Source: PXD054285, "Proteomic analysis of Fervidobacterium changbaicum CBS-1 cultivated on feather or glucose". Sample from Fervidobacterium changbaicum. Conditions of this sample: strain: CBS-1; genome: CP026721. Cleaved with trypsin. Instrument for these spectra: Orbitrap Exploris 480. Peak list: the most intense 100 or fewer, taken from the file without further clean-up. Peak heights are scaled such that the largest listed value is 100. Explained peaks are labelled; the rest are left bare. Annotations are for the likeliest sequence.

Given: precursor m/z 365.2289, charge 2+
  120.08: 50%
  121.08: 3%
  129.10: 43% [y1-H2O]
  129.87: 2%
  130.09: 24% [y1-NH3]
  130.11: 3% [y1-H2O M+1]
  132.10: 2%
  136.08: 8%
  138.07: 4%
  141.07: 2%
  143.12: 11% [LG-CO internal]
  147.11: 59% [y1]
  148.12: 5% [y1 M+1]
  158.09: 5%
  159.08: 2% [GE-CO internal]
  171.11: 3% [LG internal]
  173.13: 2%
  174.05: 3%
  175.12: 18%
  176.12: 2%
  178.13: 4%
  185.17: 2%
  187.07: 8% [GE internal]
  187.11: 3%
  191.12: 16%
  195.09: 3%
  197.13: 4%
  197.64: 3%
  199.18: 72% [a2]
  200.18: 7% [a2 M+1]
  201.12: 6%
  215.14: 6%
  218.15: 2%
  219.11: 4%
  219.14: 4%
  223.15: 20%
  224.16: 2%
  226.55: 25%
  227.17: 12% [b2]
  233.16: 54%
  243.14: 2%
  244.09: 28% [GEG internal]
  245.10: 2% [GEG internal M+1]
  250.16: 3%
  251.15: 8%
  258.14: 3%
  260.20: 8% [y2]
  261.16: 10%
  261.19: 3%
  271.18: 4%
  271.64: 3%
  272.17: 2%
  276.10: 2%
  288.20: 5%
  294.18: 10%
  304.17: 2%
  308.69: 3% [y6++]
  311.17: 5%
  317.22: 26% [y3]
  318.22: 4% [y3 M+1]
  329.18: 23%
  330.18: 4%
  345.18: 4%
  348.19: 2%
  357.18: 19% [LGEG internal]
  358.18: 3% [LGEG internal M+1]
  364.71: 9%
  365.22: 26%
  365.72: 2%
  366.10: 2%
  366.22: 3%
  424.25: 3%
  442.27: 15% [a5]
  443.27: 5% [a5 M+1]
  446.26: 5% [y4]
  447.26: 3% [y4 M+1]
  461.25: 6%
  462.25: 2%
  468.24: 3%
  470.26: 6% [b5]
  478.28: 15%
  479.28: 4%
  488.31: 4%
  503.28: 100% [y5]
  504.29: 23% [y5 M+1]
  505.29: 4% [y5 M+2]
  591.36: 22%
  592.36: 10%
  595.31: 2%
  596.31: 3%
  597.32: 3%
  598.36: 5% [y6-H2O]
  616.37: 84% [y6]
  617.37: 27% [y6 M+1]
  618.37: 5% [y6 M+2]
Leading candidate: ILGEGIK [firm]
Mods: none
Chemical formula: C33H60N8O10
Monoisotopic mass: 728.4432 Da
Matched intensity: 57%
Backbone bonds with an ion: 6 of 6
Protein: Aminotransferase (CBS1_05355, A0ABX5QRW2)
Protein positions: 387-393
Observed mass: 728.443 Da